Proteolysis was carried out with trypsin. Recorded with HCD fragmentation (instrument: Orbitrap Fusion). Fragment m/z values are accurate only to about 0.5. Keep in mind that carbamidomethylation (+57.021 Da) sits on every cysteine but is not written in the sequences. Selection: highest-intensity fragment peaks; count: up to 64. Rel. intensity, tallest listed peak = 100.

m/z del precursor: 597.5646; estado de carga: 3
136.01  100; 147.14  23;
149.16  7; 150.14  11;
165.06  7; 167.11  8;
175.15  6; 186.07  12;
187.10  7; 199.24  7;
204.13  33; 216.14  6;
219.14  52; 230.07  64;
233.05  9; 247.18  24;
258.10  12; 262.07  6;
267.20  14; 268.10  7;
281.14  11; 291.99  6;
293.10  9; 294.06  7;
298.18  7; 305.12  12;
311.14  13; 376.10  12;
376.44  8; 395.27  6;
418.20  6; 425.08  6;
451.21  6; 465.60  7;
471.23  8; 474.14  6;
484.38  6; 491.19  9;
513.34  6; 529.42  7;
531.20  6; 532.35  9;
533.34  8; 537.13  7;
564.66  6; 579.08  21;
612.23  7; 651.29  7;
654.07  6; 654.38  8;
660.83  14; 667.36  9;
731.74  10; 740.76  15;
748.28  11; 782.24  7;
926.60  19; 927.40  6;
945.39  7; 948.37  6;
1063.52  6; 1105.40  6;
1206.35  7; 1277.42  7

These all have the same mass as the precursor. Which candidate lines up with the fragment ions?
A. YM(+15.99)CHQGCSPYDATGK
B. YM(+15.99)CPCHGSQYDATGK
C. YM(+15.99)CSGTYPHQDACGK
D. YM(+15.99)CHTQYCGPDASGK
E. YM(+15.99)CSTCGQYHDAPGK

B.

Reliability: confident
Annotation: imm Y = 136.01; y1 = 147.14; y2-H2O = 186.07; y2 = 204.13; b2-H2O = 293.10; y3 = 305.12; b2 = 311.14; y4 = 376.10; b3 = 471.23; y5-NH3 = 474.14; y5 = 491.19; y10++ = 532.35; y11++ = 612.23; y6 = 654.38; y12++ = 660.83; y13-H2O++ = 731.74; y13++ = 740.76; y7 = 782.24; y9 = 926.60; y10 = 1063.52